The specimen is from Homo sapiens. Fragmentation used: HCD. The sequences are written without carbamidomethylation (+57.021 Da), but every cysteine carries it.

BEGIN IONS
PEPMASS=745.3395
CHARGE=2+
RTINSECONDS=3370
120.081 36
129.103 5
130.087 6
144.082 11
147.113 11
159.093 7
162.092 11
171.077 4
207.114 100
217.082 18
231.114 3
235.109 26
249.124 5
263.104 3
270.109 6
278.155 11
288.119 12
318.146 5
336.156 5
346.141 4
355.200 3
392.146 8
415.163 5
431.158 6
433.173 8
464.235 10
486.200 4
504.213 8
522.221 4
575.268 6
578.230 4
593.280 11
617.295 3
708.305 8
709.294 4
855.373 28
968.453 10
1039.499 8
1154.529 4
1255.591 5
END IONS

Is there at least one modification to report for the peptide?
Nope.

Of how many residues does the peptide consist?
12 residues in total.

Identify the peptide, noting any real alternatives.
SFTDAIFDEWMK
How sure: near certain, 99%
Competing matches: n/a

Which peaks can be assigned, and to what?
m/z 120.081: immonium F
m/z 129.103: y_1-H2O
m/z 130.087: y_1-NH3
m/z 147.113: y_1
m/z 159.093: immonium W
m/z 207.114: a_2
m/z 217.082: int TD
m/z 231.114: int FT-H2O
m/z 235.109: b_2
m/z 249.124: int FT
m/z 263.104: int FD
m/z 270.109: int TDA-H2O
m/z 278.155: y_2
m/z 288.119: int TDA
m/z 318.146: b_3-H2O
m/z 336.156: b_3
m/z 392.146: int FDE
m/z 431.158: int DEW
m/z 433.173: b_4-H2O
m/z 464.235: y_3
m/z 504.213: b_5-H2O
m/z 522.221: b_5
m/z 575.268: y_4-H2O
m/z 578.230: int FDEW
m/z 593.280: y_4
m/z 617.295: b_6-H2O
m/z 708.305: y_5
m/z 855.373: y_6
m/z 968.453: y_7
m/z 1039.499: y_8
m/z 1154.529: y_9

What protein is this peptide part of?
L-dopachrome tautomerase (DCT, P40126), residues 397 to 408.